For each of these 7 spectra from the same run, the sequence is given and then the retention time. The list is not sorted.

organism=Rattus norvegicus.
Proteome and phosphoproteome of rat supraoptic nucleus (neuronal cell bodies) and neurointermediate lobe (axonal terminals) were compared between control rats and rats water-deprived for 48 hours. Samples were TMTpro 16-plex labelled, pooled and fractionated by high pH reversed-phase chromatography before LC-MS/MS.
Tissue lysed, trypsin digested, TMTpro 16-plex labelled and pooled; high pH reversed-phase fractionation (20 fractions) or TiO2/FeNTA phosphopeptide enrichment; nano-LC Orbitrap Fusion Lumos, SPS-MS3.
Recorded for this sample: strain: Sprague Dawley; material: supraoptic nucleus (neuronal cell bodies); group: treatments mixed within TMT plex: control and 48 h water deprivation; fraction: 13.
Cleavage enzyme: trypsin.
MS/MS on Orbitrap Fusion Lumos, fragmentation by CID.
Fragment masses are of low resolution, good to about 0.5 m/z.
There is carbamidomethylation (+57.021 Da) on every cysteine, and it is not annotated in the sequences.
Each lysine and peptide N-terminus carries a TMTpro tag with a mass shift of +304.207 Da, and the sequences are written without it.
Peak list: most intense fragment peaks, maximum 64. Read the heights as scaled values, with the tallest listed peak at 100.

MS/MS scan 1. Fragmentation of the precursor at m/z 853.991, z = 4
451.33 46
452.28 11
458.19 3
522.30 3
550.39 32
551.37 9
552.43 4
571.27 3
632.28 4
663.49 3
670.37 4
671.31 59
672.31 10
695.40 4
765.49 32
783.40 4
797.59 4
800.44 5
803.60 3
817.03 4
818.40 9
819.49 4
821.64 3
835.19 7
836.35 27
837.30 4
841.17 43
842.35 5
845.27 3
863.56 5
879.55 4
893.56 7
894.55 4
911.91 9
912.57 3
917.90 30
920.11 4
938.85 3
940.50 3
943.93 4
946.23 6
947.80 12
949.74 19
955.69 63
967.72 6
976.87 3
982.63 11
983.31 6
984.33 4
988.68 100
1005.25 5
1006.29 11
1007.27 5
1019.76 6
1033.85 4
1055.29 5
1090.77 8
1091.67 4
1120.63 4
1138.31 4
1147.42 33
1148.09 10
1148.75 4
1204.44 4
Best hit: LISLTSALDENKDGNINIDDLVK
Reliability: 99%
Alternatives: none in contention
Peak assignments:
451.33 46 y1
452.28 11 y1 isotope
458.19 3 unknown
522.30 3 unknown
550.39 32 y2
551.37 9 y2 isotope
552.43 4 unknown
571.27 3 unknown
632.28 4 unknown
663.49 3 y3
670.37 4 unknown
671.31 59 unknown
672.31 10 unknown
695.40 4 unknown
765.49 32 unknown
783.40 4 unknown
797.59 4 unknown
800.44 5 unknown
803.60 3 unknown
817.03 4 unknown
818.40 9 unknown
819.49 4 unknown
821.64 3 unknown
835.19 7 unknown
836.35 27 unknown
837.30 4 unknown
841.17 43 unknown
842.35 5 unknown
845.27 3 unknown
863.56 5 unknown
879.55 4 unknown
893.56 7 y5
894.55 4 y5 isotope
911.91 9 unknown
912.57 3 unknown
917.90 30 unknown
920.11 4 unknown
938.85 3 unknown
940.50 3 unknown
943.93 4 unknown
946.23 6 unknown
947.80 12 b12^2
949.74 19 unknown
955.69 63 unknown
967.72 6 unknown
976.87 3 unknown
982.63 11 unknown
983.31 6 unknown
984.33 4 unknown
988.68 100 unknown
1005.25 5 b13^2
1006.29 11 unknown
1007.27 5 unknown
1019.76 6 unknown
1033.85 4 unknown
1055.29 5 unknown
1090.77 8 b15^2
1091.67 4 unknown
1120.63 4 y7
1138.31 4 unknown
1147.42 33 b16^2
1148.09 10 unknown
1148.75 4 unknown
1204.44 4 unknown
RT (min): 124.6

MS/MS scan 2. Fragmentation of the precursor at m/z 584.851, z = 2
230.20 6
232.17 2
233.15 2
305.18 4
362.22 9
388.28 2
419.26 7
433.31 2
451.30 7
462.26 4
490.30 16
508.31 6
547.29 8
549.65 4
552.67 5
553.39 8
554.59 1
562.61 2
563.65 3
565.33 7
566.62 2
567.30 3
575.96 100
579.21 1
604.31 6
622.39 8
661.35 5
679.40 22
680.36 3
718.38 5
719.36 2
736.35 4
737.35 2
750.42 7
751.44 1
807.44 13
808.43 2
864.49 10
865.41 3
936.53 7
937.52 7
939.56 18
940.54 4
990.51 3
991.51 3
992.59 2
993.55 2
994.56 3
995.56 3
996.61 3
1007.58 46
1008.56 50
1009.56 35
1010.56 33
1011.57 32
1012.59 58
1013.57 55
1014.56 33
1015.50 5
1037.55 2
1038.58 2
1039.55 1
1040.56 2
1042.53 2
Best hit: GGAGGGGK
Reliability: 98%
Alternatives: none in contention
Peak assignments:
230.20 6 unknown
232.17 2 unknown
233.15 2 unknown
305.18 4 unknown
362.22 9 b1
388.28 2 unknown
419.26 7 b2
433.31 2 unknown
451.30 7 y1
462.26 4 a3
490.30 16 b3
508.31 6 y2
547.29 8 b4 or y3-18
549.65 4 unknown
552.67 5 unknown
553.39 8 unknown
554.59 1 unknown
562.61 2 unknown
563.65 3 unknown
565.33 7 y3
566.62 2 unknown
567.30 3 unknown
575.96 100 precursor-18^2
579.21 1 unknown
604.31 6 b5
622.39 8 y4
661.35 5 b6
679.40 22 y5
680.36 3 y5 isotope
718.38 5 b7
719.36 2 b7 isotope
736.35 4 unknown
737.35 2 unknown
750.42 7 y6
751.44 1 y6 isotope
807.44 13 y7
808.43 2 y7 isotope
864.49 10 unknown
865.41 3 unknown
936.53 7 unknown
937.52 7 unknown
939.56 18 unknown
940.54 4 unknown
990.51 3 unknown
991.51 3 unknown
992.59 2 unknown
993.55 2 unknown
994.56 3 unknown
995.56 3 unknown
996.61 3 unknown
1007.58 46 unknown
1008.56 50 unknown
1009.56 35 unknown
1010.56 33 unknown
1011.57 32 unknown
1012.59 58 unknown
1013.57 55 unknown
1014.56 33 unknown
1015.50 5 unknown
1037.55 2 unknown
1038.58 2 unknown
1039.55 1 unknown
1040.56 2 unknown
1042.53 2 unknown
RT (min): 23.3

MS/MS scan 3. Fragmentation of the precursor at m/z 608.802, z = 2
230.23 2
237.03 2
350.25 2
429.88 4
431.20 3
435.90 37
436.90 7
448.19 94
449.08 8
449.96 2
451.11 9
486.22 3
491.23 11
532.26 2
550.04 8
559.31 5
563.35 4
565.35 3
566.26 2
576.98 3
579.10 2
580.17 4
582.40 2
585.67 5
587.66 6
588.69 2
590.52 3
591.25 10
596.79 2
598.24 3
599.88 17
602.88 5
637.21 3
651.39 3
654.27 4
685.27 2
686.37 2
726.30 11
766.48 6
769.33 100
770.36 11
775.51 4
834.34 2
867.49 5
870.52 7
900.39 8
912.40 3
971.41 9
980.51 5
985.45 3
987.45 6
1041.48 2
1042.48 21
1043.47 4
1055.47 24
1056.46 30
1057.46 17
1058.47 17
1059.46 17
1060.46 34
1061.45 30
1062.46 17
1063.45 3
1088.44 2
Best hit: GEYDMAAR
Reliability: 99%
Alternatives: none in contention
Peak assignments:
230.23 2 unknown
237.03 2 unknown
350.25 2 unknown
429.88 4 unknown
431.20 3 y4-17
435.90 37 unknown
436.90 7 unknown
448.19 94 y4
449.08 8 y4 isotope
449.96 2 unknown
451.11 9 unknown
486.22 3 unknown
491.23 11 b2
532.26 2 unknown
550.04 8 unknown
559.31 5 unknown
563.35 4 y5
565.35 3 unknown
566.26 2 unknown
576.98 3 unknown
579.10 2 unknown
580.17 4 unknown
582.40 2 unknown
585.67 5 unknown
587.66 6 unknown
588.69 2 unknown
590.52 3 unknown
591.25 10 unknown
596.79 2 unknown
598.24 3 unknown
599.88 17 precursor-18^2
602.88 5 unknown
637.21 3 unknown
651.39 3 unknown
654.27 4 b3
685.27 2 unknown
686.37 2 unknown
726.30 11 y6
766.48 6 unknown
769.33 100 b4
770.36 11 b4 isotope
775.51 4 unknown
834.34 2 unknown
867.49 5 unknown
870.52 7 unknown
900.39 8 b5
912.40 3 unknown
971.41 9 b6
980.51 5 unknown
985.45 3 unknown
987.45 6 unknown
1041.48 2 unknown
1042.48 21 b7
1043.47 4 b7 isotope
1055.47 24 unknown
1056.46 30 unknown
1057.46 17 unknown
1058.47 17 unknown
1059.46 17 unknown
1060.46 34 unknown
1061.45 30 unknown
1062.46 17 unknown
1063.45 3 unknown
1088.44 2 unknown
RT (min): 45.8

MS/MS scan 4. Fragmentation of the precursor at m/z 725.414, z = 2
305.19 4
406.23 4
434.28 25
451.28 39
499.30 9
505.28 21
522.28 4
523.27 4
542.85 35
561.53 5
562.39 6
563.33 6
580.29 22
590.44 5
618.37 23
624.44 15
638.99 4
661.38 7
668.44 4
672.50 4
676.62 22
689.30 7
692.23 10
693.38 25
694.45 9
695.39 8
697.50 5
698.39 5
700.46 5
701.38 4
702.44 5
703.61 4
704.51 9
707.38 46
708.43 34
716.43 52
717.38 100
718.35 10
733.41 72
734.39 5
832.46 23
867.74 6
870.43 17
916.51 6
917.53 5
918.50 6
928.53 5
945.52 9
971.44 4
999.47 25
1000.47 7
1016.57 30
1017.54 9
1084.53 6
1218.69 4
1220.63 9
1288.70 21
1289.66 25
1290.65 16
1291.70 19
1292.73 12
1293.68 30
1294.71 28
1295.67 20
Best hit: EAIDHEK
Reliability: 99%
Alternatives: none in contention
Peak assignments:
305.19 4 unknown
406.23 4 a1
434.28 25 b1
451.28 39 y1
499.30 9 unknown
505.28 21 b2
522.28 4 unknown
523.27 4 unknown
542.85 35 unknown
561.53 5 unknown
562.39 6 y2-18
563.33 6 y2-17
580.29 22 y2
590.44 5 a3
618.37 23 b3
624.44 15 unknown
638.99 4 unknown
661.38 7 unknown
668.44 4 unknown
672.50 4 unknown
676.62 22 unknown
689.30 7 unknown
692.23 10 unknown
693.38 25 unknown
694.45 9 unknown
695.39 8 unknown
697.50 5 unknown
698.39 5 unknown
700.46 5 y3-17
701.38 4 unknown
702.44 5 unknown
703.61 4 unknown
704.51 9 unknown
707.38 46 unknown
708.43 34 unknown
716.43 52 precursor-18^2
717.38 100 y3
718.35 10 y3 isotope
733.41 72 b4
734.39 5 b4 isotope
832.46 23 y4
867.74 6 unknown
870.43 17 b5
916.51 6 unknown
917.53 5 unknown
918.50 6 unknown
928.53 5 y5-17
945.52 9 y5
971.44 4 a6
999.47 25 b6
1000.47 7 b6 isotope
1016.57 30 y6
1017.54 9 y6 isotope
1084.53 6 unknown
1218.69 4 unknown
1220.63 9 unknown
1288.70 21 unknown
1289.66 25 unknown
1290.65 16 unknown
1291.70 19 unknown
1292.73 12 unknown
1293.68 30 unknown
1294.71 28 unknown
1295.67 20 unknown
RT (min): 37.1

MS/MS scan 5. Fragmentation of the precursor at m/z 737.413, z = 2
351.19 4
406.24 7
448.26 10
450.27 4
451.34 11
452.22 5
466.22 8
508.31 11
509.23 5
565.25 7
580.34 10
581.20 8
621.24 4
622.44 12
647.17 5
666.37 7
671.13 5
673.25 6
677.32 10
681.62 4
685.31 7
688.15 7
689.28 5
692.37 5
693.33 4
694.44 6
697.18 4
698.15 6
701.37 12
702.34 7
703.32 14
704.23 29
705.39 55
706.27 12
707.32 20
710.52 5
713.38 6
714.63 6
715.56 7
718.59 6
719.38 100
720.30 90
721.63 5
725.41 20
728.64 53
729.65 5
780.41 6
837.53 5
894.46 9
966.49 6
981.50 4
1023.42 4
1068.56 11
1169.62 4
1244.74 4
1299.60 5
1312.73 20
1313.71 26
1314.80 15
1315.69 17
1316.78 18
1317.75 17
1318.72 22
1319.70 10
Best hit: TSSGGGGGTGK
Reliability: 99%
Alternatives: none in contention
Peak assignments:
351.19 4 unknown
406.24 7 b1
448.26 10 unknown
450.27 4 unknown
451.34 11 y1
452.22 5 unknown
466.22 8 unknown
508.31 11 y2
509.23 5 y2 isotope
565.25 7 unknown
580.34 10 b3
581.20 8 unknown
621.24 4 unknown
622.44 12 unknown
647.17 5 unknown
666.37 7 y4
671.13 5 unknown
673.25 6 unknown
677.32 10 unknown
681.62 4 unknown
685.31 7 unknown
688.15 7 unknown
689.28 5 unknown
692.37 5 unknown
693.33 4 unknown
694.44 6 b5
697.18 4 unknown
698.15 6 unknown
701.37 12 unknown
702.34 7 unknown
703.32 14 unknown
704.23 29 unknown
705.39 55 unknown
706.27 12 unknown
707.32 20 unknown
710.52 5 unknown
713.38 6 unknown
714.63 6 unknown
715.56 7 unknown
718.59 6 unknown
719.38 100 unknown
720.30 90 unknown
721.63 5 unknown
725.41 20 unknown
728.64 53 precursor-18^2
729.65 5 unknown
780.41 6 unknown
837.53 5 unknown
894.46 9 y8
966.49 6 b9
981.50 4 y9
1023.42 4 b10
1068.56 11 y10
1169.62 4 unknown
1244.74 4 unknown
1299.60 5 unknown
1312.73 20 unknown
1313.71 26 unknown
1314.80 15 unknown
1315.69 17 unknown
1316.78 18 unknown
1317.75 17 unknown
1318.72 22 unknown
1319.70 10 unknown
RT (min): 25.1

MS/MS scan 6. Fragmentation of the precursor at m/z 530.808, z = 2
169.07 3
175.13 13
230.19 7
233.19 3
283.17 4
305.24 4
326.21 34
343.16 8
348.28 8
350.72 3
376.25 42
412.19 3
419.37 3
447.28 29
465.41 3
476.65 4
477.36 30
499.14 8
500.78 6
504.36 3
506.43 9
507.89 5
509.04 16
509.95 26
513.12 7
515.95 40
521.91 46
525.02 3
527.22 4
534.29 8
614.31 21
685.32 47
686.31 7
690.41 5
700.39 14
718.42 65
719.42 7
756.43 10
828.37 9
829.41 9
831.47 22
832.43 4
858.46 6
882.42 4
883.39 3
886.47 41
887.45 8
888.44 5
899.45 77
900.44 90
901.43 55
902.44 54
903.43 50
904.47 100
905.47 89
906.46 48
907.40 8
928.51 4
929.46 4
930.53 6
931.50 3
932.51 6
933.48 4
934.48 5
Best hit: AASPSPAR
Reliability: 95%
Alternatives: none in contention
Peak assignments:
169.07 3 unknown
175.13 13 y1
230.19 7 unknown
233.19 3 unknown
283.17 4 unknown
305.24 4 unknown
326.21 34 y3-17
343.16 8 y3
348.28 8 a1
350.72 3 unknown
376.25 42 b1
412.19 3 y4-18
419.37 3 a2
447.28 29 b2
465.41 3 unknown
476.65 4 unknown
477.36 30 unknown
499.14 8 unknown
500.78 6 unknown
504.36 3 unknown
506.43 9 a3
507.89 5 unknown
509.04 16 unknown
509.95 26 unknown
513.12 7 unknown
515.95 40 unknown
521.91 46 precursor-18^2
525.02 3 unknown
527.22 4 y5
534.29 8 b3
614.31 21 y6
685.32 47 y7
686.31 7 y7 isotope
690.41 5 a5
700.39 14 b5-18
718.42 65 b5
719.42 7 b5 isotope
756.43 10 unknown
828.37 9 unknown
829.41 9 unknown
831.47 22 unknown
832.43 4 unknown
858.46 6 a7
882.42 4 unknown
883.39 3 unknown
886.47 41 b7
887.45 8 b7 isotope
888.44 5 unknown
899.45 77 unknown
900.44 90 unknown
901.43 55 unknown
902.44 54 unknown
903.43 50 unknown
904.47 100 unknown
905.47 89 unknown
906.46 48 unknown
907.40 8 unknown
928.51 4 unknown
929.46 4 unknown
930.53 6 unknown
931.50 3 unknown
932.51 6 unknown
933.48 4 unknown
934.48 5 unknown
RT (min): 20.1

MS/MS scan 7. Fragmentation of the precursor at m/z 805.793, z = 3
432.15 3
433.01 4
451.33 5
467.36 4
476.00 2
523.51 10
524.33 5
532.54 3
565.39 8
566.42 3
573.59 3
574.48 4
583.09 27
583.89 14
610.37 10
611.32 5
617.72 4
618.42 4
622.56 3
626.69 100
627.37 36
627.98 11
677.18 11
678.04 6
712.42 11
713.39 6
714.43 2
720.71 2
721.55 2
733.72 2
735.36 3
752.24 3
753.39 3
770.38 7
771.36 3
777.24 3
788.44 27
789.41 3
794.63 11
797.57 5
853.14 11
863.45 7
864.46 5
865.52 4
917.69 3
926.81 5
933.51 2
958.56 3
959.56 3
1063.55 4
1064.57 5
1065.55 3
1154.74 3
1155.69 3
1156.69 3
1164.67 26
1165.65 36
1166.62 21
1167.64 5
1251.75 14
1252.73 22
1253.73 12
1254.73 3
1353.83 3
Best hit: SSMPGVSLTPPVFVFNK
Reliability: 99%
Alternatives: none in contention
Peak assignments:
432.15 3 unknown
433.01 4 unknown
451.33 5 unknown
467.36 4 unknown
476.00 2 unknown
523.51 10 b8-18^2
524.33 5 unknown
532.54 3 unknown
565.39 8 y2
566.42 3 y2 isotope
573.59 3 unknown
574.48 4 unknown
583.09 27 b9^2
583.89 14 unknown
610.37 10 b3
611.32 5 b3 isotope
617.72 4 unknown
618.42 4 unknown
622.56 3 unknown
626.69 100 y8^2
627.37 36 unknown
627.98 11 unknown
677.18 11 y9^2
678.04 6 unknown
712.42 11 y3
713.39 6 y3 isotope
714.43 2 unknown
720.71 2 unknown
721.55 2 unknown
733.72 2 unknown
735.36 3 unknown
752.24 3 unknown
753.39 3 unknown
770.38 7 unknown
771.36 3 unknown
777.24 3 unknown
788.44 27 unknown
789.41 3 unknown
794.63 11 unknown
797.57 5 unknown
853.14 11 unknown
863.45 7 b6
864.46 5 unknown
865.52 4 unknown
917.69 3 unknown
926.81 5 unknown
933.51 2 unknown
958.56 3 y5
959.56 3 unknown
1063.55 4 b8
1064.57 5 unknown
1065.55 3 unknown
1154.74 3 y7
1155.69 3 unknown
1156.69 3 unknown
1164.67 26 b9
1165.65 36 unknown
1166.62 21 unknown
1167.64 5 unknown
1251.75 14 y8
1252.73 22 unknown
1253.73 12 unknown
1254.73 3 unknown
1353.83 3 unknown
RT (min): 122.8